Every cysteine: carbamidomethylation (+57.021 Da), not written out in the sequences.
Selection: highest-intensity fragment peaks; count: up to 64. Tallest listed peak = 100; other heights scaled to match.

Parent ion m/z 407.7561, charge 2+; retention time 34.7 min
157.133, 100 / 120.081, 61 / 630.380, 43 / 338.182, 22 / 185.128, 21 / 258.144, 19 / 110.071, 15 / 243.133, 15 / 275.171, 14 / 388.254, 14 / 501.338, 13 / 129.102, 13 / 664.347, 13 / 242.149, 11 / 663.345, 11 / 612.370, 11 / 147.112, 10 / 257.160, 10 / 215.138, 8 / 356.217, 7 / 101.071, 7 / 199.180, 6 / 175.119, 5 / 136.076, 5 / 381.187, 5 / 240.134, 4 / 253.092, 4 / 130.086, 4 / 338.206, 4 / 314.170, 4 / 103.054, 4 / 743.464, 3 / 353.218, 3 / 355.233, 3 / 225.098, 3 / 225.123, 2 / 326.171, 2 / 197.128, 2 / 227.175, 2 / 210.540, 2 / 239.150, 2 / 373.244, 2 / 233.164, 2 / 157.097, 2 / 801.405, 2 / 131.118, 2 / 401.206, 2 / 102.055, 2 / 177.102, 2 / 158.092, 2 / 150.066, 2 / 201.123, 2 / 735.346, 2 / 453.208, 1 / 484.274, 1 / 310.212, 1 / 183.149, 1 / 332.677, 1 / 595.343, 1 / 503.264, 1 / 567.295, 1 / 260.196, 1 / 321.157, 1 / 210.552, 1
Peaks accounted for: {"147.112": "y(1) +K", "275.171": "y(2) +Q", "388.254": "y(3) +L", "501.338": "y(4) +L", "630.380": "y(5) +E", "743.464": "y(6) +I", "185.128": "b(2) +AI", "314.170": "b(3) +E", "129.102": "y(1)-H2O", "130.086": "y(1)-NH3", "257.160": "y(2)-H2O", "258.144": "y(2)-NH3", "612.370": "y(5)-H2O", "157.133": "a(2)", "199.180": "internal LL-CO", "215.138": "internal IE-CO", "225.123": "internal IE-H2O", "227.175": "internal LL", "242.149": "internal LQ", "243.133": "internal IE", "338.206": "internal IEL-H2O", "355.233": "internal LLQ", "356.217": "internal IEL", "484.274": "internal ELLQ", "101.071": "immonium Q", "102.055": "immonium E"}
Top hit: AIELLQK - more likely than not or ALEILQK - less likely
Neutral mass: 813.498 Da

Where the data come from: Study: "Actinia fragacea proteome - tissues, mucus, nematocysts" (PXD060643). The sample was taken from Actinia fragacea. Experimental condition: material: nematocysts; extract: SDT buffer protein extract, trypsin digest. Proteins were proteolysed with trypsin. Measurements were performed with Q Exactive HF as the instrument.